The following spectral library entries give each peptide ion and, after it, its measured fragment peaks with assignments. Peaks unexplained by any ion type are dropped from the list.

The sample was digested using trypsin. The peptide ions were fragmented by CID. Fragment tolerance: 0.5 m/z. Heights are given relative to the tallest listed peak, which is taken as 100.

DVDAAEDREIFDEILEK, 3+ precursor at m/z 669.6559
330.09 2 b3
557.72 3 b10²⁺
703.92 3 y11²⁺
746.42 5 y6
747.45 2 y6+i
768.63 12 y12²⁺
804.19 19 y13²⁺
810.06 2 b14²⁺
839.68 13 y14²⁺
866.66 4 b15²⁺
893.58 13 y7
894.61 6 y7+i
897.25 100 y15²⁺
930.90 2 b16²⁺
1001.58 5 b9
1002.52 2 b9+i
1114.65 2 b10
Estimated probability: 99%

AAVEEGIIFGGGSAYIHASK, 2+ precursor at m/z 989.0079
442.26 17 y4
555.43 10 y5
557.25 8 b6
642.50 11 a7
670.35 29 b7
671.40 12 b7+i
718.40 12 y6
739.60 7 y15²⁺
783.38 24 b8
789.39 14 y7
804.17 8 y16²⁺
868.73 16 y17²⁺
876.51 10 y8
902.59 10 a9
912.55 8 b9-H2O
918.19 16 y18²⁺
930.64 18 b9
931.68 11 b9+i
933.47 17 y9
934.54 8 y9+i
1047.56 81 y11
1048.59 46 y11+i
1194.64 100 y12
1195.67 60 y12+i
1307.71 71 y13
1308.80 48 y13+i
1477.88 20 y15
1478.91 10 y15+i
Estimated probability: 99%